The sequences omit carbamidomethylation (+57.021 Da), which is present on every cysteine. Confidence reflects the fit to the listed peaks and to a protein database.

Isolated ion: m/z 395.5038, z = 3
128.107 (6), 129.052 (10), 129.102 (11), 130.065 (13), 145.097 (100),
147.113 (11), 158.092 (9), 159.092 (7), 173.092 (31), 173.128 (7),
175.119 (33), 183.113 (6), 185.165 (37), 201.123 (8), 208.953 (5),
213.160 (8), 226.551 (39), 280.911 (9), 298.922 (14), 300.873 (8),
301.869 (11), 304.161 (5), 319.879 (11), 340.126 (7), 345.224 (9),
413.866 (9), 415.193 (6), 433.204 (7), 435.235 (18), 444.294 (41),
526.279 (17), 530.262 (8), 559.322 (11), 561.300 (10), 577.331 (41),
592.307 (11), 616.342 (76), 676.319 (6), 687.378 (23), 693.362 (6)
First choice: SDHWEPEER (90%)
Mods: none | Explained intensity: 12% | Order taken from the database: S1-H3, W4-E5
Labelled peaks: 158.092: y1-NH3, 159.092: W immonium, 175.119: y1, 304.161: y2, 340.126: b3, 415.193: y3-H2O, 433.204: y3, 530.262: y4
Probably mixed in: TAGDVGLR (2+, m/z 394.72): 173.092: b2, 345.224: y3, 444.294: y4, 559.322: y5, 616.342: y6, 687.378: y7

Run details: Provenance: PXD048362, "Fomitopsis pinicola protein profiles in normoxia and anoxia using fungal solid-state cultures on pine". The sample originates from Fomitopsis pinicola. The digest was prepared with trypsin. Acquired on Orbitrap Exploris 480.